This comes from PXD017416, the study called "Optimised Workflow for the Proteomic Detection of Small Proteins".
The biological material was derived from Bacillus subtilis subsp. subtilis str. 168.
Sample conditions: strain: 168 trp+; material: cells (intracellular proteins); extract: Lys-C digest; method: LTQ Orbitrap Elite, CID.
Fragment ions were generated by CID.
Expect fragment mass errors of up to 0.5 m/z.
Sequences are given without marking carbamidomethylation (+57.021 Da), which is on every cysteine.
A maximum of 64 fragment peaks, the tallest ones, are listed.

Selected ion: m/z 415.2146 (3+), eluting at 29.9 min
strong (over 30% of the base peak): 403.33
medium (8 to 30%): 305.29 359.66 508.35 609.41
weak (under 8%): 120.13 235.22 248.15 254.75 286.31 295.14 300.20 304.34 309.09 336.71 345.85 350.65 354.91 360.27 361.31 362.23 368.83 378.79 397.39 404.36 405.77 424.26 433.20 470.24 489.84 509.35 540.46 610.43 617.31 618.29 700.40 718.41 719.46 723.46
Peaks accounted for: 254.75 [y4^2]; 305.29 [y5^2]; 359.66 [b6-H2O^2]; 361.31 [y3]; 362.23 [y3 13C]; 470.24 [b4-H2O]; 508.35 [y4]; 509.35 [y4 13C]; 609.41 [y5]; 610.43 [y5 13C]; 617.31 [b5-H2O]; 618.29 [b5-H2O 13C]; 718.41 [b6-H2O]; 719.46 [b6-H2O 13C]
Candidate: EDRSFTFITK
P(correct): 99%
PTMs: none; Molecular formula: C56H86N14O18; Monoisotopic mass: 1242.6245 Da; Error: -2.0 ppm; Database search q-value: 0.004; Protein's organism: Bacillus subtilis; Cleavage: one end was not made by the enzyme; Residues whose order the peaks leave open: E1-F5, I8-K10